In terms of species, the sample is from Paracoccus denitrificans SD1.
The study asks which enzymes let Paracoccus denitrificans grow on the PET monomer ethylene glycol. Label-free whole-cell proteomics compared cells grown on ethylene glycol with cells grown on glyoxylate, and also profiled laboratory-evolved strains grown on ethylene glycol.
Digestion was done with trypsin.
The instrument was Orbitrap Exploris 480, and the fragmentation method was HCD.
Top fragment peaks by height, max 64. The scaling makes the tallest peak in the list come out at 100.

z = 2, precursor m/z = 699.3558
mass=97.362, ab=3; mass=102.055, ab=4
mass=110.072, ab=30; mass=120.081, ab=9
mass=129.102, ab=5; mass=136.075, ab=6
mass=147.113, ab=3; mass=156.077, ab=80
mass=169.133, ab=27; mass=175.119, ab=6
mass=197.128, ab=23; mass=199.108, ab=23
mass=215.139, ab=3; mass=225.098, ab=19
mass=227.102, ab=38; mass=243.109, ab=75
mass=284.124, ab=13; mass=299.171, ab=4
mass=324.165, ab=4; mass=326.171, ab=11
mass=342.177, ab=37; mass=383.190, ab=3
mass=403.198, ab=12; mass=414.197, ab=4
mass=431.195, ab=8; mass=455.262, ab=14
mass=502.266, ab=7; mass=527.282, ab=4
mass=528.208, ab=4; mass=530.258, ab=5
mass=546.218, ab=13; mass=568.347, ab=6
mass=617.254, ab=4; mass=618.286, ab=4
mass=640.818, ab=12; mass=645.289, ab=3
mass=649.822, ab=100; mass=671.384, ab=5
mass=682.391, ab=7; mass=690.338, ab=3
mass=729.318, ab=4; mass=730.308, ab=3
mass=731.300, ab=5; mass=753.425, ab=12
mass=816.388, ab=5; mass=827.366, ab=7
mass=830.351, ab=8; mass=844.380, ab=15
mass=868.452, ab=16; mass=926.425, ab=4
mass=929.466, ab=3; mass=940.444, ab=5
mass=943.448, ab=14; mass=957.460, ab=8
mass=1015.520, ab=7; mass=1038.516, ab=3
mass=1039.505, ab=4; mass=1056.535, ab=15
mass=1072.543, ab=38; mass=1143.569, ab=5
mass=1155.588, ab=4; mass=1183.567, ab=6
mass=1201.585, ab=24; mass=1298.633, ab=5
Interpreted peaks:
156.077 → y1 +H
243.109 → y2 +S
342.177 → y3 +V
455.262 → y4 +I
568.347 → y5 +L
682.391 → y6 +N
753.425 → y7 +A
868.452 → y8 +D
1015.520 → y9 +F
1072.543 → y10 +G
1201.585 → y11 +E
1298.633 → y12 +P
649.822 → y12(2+)
197.128 → b2 +VP
326.171 → b3 +E
383.190 → b4 +G
530.258 → b5 +F
645.289 → b6 +D
943.448 → b9 +ANL
1056.535 → b10 +I
225.098 → y2-H2O
324.165 → y3-H2O
1183.567 → y11-H2O
640.818 → y12-H2O(2+)
926.425 → b9-NH3
1038.516 → b10-H2O
1039.505 → b10-NH3
169.133 → a2
502.266 → a5
199.108 → int PE-CO
227.102 → int PE
284.124 → int PEG
299.171 → int ANL
414.197 → int DANL
431.195 → int PEGF
546.218 → int PEGFD
617.254 → int PEGFDA
102.055 → imm E
110.072 → imm H
120.081 → imm F
Likeliest peptide: VPEGFDANLIVSH
Match confidence: confident
Modified residues: none
Monoisotopic mass: 1396.6987 Da
Precursor mass error: -1.2 ppm
Explained intensity: 85%
Bonds covered: 12 of 12
Source protein: L-aspartate--glyoxylate aminotransferase (bhcA, A1B8Z3)
Precursor neutral mass: 1396.697 Da
Cleavage: one end was not made by the enzyme